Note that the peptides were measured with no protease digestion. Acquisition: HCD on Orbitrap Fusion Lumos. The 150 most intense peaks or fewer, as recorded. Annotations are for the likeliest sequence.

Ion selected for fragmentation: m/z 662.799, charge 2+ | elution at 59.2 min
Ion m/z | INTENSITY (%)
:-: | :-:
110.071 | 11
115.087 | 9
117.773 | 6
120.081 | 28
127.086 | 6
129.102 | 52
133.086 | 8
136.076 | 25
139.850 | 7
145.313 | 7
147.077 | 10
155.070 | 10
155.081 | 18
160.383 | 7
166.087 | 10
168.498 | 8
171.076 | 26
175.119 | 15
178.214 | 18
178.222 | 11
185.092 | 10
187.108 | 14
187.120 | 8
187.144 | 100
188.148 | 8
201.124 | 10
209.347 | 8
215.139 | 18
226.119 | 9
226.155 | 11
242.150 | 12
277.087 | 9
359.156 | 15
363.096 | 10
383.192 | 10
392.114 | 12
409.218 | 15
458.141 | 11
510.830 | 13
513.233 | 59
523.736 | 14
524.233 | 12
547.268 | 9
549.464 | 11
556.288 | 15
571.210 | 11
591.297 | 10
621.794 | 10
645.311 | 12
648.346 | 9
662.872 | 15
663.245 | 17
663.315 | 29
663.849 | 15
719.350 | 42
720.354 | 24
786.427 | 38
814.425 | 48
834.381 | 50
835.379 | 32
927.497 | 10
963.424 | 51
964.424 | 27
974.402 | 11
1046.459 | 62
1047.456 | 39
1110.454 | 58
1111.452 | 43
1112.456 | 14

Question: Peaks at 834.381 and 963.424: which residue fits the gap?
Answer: A residue mass of 129.043, that of glutamate (E), matches the observed gap of 129.043.

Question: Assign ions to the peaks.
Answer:
  175.119 y1 +R
  409.218 y3 +AY
  556.288 y4 +F
  719.350 y5 +Y
  834.381 y6 +D
  963.424 y7 +E
  1110.454 y8 +M(+15.99)
  215.139 b2 +TI
  1046.459 y8-CH4SO
  187.144 a2
  392.114 int. M(+15.99)ED
  120.081 imm F
  136.076 imm Y
  188.148 a2 M+1
  720.354 y5 M+1
  835.379 y6 M+1
  964.424 y7 M+1
  1047.456 y8-CH4SO M+1
  1111.452 y8 M+1
  1112.456 y8 M+2

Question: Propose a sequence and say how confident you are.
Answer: TIM(+15.99)EDYFAYR
Probability correct: 0.99

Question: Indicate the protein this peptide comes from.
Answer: SWI/SNF-related matrix-associated actin-dependent regulator of chromatin subfamily A member 4 (SMARCA4, P51532), residues 1110 to 1119.